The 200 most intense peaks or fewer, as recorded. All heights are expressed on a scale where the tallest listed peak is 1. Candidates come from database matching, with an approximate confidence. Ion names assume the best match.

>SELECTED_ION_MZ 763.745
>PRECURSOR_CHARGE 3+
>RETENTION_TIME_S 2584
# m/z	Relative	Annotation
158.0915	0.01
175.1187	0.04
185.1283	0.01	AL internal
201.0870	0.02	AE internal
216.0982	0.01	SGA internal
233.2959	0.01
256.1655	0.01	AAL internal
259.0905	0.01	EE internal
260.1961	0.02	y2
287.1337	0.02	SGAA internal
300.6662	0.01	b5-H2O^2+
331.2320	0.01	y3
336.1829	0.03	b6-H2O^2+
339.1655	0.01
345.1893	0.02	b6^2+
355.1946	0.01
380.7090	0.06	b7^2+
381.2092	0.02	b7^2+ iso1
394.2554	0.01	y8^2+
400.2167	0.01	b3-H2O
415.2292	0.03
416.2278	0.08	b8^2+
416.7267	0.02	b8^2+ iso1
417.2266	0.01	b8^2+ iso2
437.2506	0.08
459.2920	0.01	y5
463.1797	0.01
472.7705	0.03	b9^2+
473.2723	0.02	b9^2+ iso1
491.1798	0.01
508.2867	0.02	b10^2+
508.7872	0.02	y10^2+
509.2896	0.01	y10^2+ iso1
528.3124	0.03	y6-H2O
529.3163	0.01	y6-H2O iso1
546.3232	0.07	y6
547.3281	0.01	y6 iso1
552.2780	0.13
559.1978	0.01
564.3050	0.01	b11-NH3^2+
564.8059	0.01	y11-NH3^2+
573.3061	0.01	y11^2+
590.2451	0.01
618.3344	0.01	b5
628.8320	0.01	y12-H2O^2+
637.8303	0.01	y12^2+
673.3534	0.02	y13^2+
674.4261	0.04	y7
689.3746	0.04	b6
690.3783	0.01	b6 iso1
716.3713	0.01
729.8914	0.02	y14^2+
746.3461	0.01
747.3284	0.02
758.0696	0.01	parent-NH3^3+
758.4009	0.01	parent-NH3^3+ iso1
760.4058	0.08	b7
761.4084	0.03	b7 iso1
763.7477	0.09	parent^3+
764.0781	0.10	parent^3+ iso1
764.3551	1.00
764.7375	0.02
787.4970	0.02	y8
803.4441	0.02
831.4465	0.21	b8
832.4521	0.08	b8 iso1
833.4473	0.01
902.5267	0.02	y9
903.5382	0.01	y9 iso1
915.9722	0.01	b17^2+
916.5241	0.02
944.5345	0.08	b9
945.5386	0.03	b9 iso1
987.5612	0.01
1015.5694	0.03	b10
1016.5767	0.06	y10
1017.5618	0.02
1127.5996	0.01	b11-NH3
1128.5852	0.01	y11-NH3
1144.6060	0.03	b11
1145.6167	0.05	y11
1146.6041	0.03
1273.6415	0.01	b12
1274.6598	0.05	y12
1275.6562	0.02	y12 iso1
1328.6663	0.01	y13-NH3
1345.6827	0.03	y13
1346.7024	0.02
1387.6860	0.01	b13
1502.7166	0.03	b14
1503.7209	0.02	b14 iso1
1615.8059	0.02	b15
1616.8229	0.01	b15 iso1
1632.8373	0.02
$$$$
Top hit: RFNVTAAALAEENDLKSGAAIK
Assignment confidence: high
Modifications: none; Elemental formula: C99H165N29O33; Theoretical neutral mass: 2288.2125 Da; Share of listed intensity explained: 56%; Backbone bonds with an ion: 15 of 21

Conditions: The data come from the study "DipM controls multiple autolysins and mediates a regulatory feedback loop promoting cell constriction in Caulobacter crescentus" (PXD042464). Origin (species): Caulobacter vibrioides. Formaldehyde-crosslinked cells grown in M2G with xylose were lysed (French press, Triton X-100), anti-FLAG magnetic bead pull-down, on-bead trypsin digestion, C18 cleanup, LC-MS/MS on Q Exactive Plus. Sample details: strain: NA1000 derivative; material: cells; extract: anti-FLAG co-immunoprecipitation after formaldehyde crosslinking. Cleaved with trypsin. MS/MS on Q Exactive Plus, fragmentation by HCD.